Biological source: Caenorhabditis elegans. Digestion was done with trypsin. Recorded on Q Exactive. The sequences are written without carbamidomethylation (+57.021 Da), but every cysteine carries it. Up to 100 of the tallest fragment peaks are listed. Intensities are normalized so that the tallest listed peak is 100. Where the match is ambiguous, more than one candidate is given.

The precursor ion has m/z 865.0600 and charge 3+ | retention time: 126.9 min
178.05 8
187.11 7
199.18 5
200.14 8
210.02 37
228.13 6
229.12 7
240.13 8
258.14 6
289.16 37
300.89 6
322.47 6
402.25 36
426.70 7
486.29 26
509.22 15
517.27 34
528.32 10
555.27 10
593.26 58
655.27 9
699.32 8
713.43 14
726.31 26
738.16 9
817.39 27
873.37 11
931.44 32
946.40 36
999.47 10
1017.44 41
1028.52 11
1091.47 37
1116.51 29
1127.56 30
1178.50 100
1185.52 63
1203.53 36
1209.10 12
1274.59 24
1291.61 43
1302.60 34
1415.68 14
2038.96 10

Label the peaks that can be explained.
  289.16 y2
  402.25 y3
  517.27 y4
  817.39 y6
  931.44 y7
  1091.47 y8
  1178.50 y9
  946.40 b8
  1017.44 b9
  509.22 b9 2+
  1116.51 b10
  1203.53 b11
  1302.60 b12
  1415.68 b13
  1185.52 b11-H2O
  593.26 b11-H2O 2+
  187.11 internal VS
  200.14 internal IN-CO
  228.13 internal IN
  229.12 internal DI
  240.13 internal AVS-H2O
  258.14 internal AVS

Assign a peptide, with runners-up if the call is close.
DMGVREEEAVSVLSCNNWDINR (secure)

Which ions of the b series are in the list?
b8, b9, b10, b11, b12 and b13.

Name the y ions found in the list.
y2, y3, y4, y6, y7, y8 and y9.

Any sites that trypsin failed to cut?
missed=1; after R5.